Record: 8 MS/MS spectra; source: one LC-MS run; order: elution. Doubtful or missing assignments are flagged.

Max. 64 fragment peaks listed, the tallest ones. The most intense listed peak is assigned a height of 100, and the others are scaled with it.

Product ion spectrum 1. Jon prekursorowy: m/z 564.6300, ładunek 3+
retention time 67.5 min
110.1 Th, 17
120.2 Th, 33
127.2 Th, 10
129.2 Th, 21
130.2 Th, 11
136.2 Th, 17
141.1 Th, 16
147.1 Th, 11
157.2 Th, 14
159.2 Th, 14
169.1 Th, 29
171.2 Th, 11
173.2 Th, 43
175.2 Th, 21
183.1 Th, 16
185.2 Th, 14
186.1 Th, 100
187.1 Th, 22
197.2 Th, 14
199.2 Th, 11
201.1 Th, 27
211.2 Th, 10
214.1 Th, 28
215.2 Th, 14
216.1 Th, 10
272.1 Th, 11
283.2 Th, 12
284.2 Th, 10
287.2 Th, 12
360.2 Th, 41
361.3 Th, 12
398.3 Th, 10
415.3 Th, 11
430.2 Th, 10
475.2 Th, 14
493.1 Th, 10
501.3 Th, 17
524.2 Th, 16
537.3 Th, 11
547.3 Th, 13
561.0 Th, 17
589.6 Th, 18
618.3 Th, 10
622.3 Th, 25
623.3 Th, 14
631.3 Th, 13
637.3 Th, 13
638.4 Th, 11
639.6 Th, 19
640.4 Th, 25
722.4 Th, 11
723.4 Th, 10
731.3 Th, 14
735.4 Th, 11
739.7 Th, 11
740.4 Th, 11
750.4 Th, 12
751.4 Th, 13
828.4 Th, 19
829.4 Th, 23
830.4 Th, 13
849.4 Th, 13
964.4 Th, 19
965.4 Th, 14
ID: NVSLTGGVDNLFDK[Carbamidomethyl]R (likely, 75%) / none of these (unlikely, 25%)
Interpreted peaks: {"120.2": "imm. F", "175.2": "y1", "186.1": "a2", "214.1": "b2", "283.2": "b3-H2O", "360.2": "y2", "361.3": "y2 isotope", "475.2": "y3", "561.0": "y9++", "589.6": "y10++", "622.3": "y4", "735.4": "y5", "740.4": "y13++", "849.4": "y6", "964.4": "y7", "965.4": "y7 isotope"}

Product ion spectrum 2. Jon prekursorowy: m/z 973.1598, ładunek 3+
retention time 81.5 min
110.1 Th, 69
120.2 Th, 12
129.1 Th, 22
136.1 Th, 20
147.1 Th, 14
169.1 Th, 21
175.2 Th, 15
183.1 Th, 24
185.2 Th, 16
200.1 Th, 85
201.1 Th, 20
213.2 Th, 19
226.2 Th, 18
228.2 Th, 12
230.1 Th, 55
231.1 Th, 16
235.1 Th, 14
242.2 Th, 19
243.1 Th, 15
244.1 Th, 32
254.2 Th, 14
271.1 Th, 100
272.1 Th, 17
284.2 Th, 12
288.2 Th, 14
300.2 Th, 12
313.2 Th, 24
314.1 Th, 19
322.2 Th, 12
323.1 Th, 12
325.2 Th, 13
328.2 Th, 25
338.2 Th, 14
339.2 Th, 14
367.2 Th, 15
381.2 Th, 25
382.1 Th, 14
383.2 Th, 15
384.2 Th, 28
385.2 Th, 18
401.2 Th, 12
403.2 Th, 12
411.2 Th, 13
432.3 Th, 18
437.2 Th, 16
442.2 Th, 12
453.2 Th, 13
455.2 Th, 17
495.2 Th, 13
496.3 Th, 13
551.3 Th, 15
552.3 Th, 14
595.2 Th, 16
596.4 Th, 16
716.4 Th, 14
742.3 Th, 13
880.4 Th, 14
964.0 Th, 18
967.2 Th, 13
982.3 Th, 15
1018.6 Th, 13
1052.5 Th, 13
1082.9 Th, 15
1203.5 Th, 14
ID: AQALQAAVEGNVNHMWTISC[Carbamidomethyl]LQLHPK at M+1 (unlikely, 35%) / AQALQAAVEGNVN[Deamidated]HMWTISC[Carbamidomethyl]LQLHPK (unlikely, 30%) / AQALQAAVEGN[Deamidated]VNHMWTISC[Carbamidomethyl]LQLHPK (unlikely, 20%) / none of these (unlikely, 15%)
Interpreted peaks, taking the likeliest candidate: {"110.1": "imm. H", "147.1": "y1", "183.1": "b2-NH3", "200.1": "b2", "244.1": "y2", "271.1": "b3", "381.2": "y3", "384.2": "b4", "495.2": "b5-NH3", "551.3": "y13+++"}

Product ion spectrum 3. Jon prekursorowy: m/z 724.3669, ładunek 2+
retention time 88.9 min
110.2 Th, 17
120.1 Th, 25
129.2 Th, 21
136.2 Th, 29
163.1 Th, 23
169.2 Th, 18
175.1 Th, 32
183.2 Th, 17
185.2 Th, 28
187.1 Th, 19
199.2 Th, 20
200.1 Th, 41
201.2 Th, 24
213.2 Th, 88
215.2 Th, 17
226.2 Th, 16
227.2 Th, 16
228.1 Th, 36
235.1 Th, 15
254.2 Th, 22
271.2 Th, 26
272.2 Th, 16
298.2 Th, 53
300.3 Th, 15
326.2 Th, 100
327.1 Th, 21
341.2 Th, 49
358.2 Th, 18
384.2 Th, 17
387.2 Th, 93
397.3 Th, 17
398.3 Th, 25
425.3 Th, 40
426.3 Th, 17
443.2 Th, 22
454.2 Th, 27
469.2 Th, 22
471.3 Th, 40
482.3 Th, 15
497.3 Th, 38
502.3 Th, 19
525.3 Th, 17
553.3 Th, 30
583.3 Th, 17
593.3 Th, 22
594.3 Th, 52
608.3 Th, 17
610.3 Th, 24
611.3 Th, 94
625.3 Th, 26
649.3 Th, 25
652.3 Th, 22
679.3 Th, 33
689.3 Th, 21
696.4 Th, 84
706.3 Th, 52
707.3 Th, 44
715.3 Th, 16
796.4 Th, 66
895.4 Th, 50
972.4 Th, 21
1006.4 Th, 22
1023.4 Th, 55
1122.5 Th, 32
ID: [Delta:H(2)C(2)]-EGIVQVFFDPDR (probable, 90%)
Theoretical neutral mass: 1446.7143 Da
Interpreted peaks: {"120.1": "imm. F", "175.1": "y1", "185.2": "a2", "213.2": "b2", "298.2": "a3", "326.2": "b3", "387.2": "y3", "397.3": "a4", "425.3": "b4", "502.3": "y4", "525.3": "a5", "553.3": "b5", "649.3": "y5", "652.3": "b6", "715.3": "p-H2O++", "796.4": "y6", "895.4": "y7", "1023.4": "y8", "1122.5": "y9"}

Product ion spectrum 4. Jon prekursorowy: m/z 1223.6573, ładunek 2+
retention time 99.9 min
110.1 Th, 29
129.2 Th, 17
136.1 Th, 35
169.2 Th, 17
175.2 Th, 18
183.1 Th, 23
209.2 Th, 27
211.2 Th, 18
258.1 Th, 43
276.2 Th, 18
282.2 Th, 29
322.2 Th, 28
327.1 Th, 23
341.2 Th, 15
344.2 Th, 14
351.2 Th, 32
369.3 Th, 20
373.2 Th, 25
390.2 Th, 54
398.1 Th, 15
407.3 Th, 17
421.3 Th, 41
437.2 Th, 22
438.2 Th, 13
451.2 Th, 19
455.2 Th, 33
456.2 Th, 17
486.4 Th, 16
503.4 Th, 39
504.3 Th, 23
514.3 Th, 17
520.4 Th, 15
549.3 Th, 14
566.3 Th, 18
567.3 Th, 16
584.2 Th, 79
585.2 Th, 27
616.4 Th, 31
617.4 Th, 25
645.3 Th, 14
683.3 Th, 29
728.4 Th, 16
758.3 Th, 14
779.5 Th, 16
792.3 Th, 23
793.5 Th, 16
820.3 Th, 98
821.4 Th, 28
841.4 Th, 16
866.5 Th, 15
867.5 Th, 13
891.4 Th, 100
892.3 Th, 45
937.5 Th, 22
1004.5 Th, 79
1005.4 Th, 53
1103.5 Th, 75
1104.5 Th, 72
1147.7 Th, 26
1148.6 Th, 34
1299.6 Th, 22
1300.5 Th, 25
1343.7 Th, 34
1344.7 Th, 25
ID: E[Dehydrated]NTQEVHAIVPVPIASYLLNEK (possible, 45%) / ENT[Dehydrated]QEVHAIVPVPIASYLLNEK (possible, 40%) / none of these (unlikely, 15%)
Interpreted peaks, taking the likeliest candidate: {"110.1": "imm. H", "136.1": "imm. Y", "209.2": "b2-NH3", "258.1": "y2-H2O", "276.2": "y2", "327.1": "b3", "373.2": "y3-NH3", "390.2": "y3", "437.2": "b4-H2O", "455.2": "b4", "503.4": "y4", "566.3": "b5-H2O", "584.2": "b5", "585.2": "b5 isotope", "616.4": "y5", "683.3": "b6", "779.5": "y6", "792.3": "a7", "820.3": "b7", "821.4": "b7 isotope", "866.5": "y7", "891.4": "b8", "892.3": "b8 isotope", "937.5": "y8", "1004.5": "b9", "1005.4": "b9 isotope", "1103.5": "b10", "1147.7": "y10", "1299.6": "b12", "1343.7": "y12", "1344.7": "y12 isotope"}

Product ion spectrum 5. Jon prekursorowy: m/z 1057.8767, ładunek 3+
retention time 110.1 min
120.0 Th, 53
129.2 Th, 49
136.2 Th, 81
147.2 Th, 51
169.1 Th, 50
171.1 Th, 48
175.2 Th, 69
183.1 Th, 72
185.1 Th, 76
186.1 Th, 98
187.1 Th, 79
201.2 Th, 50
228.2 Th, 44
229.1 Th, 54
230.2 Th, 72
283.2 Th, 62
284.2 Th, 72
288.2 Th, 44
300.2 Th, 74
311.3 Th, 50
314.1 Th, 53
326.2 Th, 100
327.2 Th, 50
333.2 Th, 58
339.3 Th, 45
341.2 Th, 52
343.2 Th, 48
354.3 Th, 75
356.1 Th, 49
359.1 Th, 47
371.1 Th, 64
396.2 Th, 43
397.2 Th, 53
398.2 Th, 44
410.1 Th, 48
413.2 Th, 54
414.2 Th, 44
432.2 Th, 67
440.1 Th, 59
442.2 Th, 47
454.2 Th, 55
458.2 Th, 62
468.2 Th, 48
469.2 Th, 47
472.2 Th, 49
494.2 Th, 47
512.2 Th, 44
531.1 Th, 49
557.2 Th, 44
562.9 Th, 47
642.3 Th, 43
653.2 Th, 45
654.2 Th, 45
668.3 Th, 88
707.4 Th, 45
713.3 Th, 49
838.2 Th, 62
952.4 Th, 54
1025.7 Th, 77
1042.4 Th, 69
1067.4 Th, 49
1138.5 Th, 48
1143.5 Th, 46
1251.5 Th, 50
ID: GGANASNTFSGTLTVTVDQVLAN[Deamidated]GNLHVVGEK (likely, 75%) / GGANASNTFSGTLTVTVDQVLANGNLHVVGEK at M+1 (unlikely, 10%) / none of these (unlikely, 15%)
Interpreted peaks, taking the likeliest candidate: {"120.0": "imm. F", "147.2": "y1", "186.1": "b3", "300.2": "b4", "333.2": "y3", "371.1": "b5", "432.2": "y4", "458.2": "b6", "531.1": "y5", "668.3": "y6", "952.4": "y9", "1067.4": "y10", "1138.5": "y11", "1251.5": "y12"}

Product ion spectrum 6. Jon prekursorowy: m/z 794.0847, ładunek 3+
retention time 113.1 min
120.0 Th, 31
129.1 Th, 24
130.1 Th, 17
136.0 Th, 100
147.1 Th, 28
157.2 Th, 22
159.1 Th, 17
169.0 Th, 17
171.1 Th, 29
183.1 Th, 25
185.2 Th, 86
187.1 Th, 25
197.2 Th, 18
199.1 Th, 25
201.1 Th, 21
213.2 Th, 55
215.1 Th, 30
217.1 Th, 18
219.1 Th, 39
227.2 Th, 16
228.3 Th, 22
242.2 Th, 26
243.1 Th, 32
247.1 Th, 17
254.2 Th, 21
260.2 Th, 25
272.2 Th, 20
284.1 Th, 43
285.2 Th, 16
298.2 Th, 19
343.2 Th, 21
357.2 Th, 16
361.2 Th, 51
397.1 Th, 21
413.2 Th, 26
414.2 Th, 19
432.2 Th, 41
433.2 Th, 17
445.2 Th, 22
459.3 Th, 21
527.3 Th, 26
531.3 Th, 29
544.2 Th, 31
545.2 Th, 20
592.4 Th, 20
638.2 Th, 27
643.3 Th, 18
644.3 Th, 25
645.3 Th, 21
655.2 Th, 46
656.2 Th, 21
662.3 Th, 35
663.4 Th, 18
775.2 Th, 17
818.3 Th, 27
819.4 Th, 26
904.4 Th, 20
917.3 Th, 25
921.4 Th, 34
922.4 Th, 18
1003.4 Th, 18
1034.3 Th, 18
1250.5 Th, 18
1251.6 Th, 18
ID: LVPLSDNQYVSELQMMVATLK at M+1 (confident, 99%)
Theoretical neutral mass: 2378.2226 Da
Interpreted peaks: {"129.1": "y1-H2O", "136.0": "imm. Y", "147.1": "y1", "185.2": "a2", "213.2": "b2", "243.1": "y2-NH3", "260.2": "y2", "343.2": "y3-H2O", "361.2": "y3", "397.1": "y7++", "432.2": "y4", "531.3": "y5", "644.3": "y6-H2O", "662.3": "y6", "663.4": "y6 isotope", "904.4": "y8-NH3", "921.4": "y8", "922.4": "y8 isotope", "1250.5": "y11", "1251.6": "y11 isotope"}

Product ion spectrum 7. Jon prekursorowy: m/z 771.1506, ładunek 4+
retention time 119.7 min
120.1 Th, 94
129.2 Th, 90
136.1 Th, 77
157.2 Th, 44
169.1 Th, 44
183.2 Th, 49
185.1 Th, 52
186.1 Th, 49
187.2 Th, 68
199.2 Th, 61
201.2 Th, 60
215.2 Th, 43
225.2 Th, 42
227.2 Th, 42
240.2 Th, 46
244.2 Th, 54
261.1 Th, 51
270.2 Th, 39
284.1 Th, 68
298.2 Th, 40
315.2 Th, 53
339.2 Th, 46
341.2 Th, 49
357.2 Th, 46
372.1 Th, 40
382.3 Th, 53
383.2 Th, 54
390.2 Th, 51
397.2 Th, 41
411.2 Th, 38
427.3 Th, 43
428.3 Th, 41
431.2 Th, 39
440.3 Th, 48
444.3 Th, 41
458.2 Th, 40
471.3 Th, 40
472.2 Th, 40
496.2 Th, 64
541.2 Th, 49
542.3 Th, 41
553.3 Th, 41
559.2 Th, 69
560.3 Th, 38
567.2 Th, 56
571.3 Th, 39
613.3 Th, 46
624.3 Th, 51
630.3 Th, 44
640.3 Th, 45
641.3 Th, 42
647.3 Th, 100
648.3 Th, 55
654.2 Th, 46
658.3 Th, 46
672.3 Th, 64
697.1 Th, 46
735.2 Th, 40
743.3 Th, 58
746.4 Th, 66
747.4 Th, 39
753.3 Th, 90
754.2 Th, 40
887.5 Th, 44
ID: GVLSTIGSIYGEQDAVVK[Carbamidomethyl]AATSMVSAVEGGK (unlikely, 30%) / none of these (likely, 70%)
Interpreted peaks: {"136.1": "imm. Y", "157.2": "b2", "261.1": "y3", "270.2": "b3", "357.2": "b4", "390.2": "y4", "458.2": "b5", "571.3": "b6", "647.3": "y7", "648.3": "y7 isotope", "746.4": "y8 or y15++"}

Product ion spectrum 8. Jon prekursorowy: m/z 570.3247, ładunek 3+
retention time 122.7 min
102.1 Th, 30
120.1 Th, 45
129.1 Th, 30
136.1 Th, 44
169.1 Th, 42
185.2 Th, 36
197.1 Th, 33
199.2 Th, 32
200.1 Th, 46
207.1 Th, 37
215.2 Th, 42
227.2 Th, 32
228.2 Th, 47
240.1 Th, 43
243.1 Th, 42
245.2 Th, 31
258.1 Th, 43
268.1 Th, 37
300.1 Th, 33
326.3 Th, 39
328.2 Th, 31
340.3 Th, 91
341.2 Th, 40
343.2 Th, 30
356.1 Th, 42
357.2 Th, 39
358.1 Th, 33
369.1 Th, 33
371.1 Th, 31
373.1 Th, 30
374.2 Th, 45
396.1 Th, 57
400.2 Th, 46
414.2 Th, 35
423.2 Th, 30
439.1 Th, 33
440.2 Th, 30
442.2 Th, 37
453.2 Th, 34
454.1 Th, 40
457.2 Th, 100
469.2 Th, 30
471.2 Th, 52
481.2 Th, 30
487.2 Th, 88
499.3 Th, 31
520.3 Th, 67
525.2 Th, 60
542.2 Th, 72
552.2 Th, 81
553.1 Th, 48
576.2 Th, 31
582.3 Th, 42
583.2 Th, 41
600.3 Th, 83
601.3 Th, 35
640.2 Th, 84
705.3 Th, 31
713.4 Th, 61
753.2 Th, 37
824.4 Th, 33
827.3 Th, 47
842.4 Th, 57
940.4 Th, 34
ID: ALLELKEISKEYSGK at M+1 (unlikely, 30%) / none of these (likely, 70%)
Interpreted peaks: {"136.1": "imm. Y", "185.2": "b2", "400.2": "y7++", "454.1": "y4", "499.3": "b9++", "753.2": "b13++"}

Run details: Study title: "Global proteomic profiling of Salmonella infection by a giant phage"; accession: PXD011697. The sample under study is from Salmonella phage SPN3US. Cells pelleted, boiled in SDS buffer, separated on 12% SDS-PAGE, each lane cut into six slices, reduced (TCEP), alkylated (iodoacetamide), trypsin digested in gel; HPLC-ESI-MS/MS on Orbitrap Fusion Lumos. Recorded for this sample: material: cells; medium: M9CA medium with glucose. Digestion: trypsin. MS/MS acquired on Orbitrap Fusion Lumos. Fragments were measured at unit resolution, so match them within 0.5 m/z.